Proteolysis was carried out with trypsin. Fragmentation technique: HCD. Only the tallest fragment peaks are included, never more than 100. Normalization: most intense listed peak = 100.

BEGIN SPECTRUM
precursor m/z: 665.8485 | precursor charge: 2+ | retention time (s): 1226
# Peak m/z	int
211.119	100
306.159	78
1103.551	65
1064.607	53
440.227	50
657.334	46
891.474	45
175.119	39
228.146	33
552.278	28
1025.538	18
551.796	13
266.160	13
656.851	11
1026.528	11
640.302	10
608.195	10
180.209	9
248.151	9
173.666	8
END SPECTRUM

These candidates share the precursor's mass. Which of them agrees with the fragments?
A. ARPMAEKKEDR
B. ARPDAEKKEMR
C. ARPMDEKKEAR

B

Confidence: 0.99
Marked peaks:
mz,ion
175.119,y1
211.119,b2-NH3
228.146,b2
306.159,y2
440.227,b4
552.278,y9²⁺
640.302,b6
656.851,p-H2O²⁺
657.334,p-NH3²⁺
891.474,y7
1025.538,b9
1103.551,y9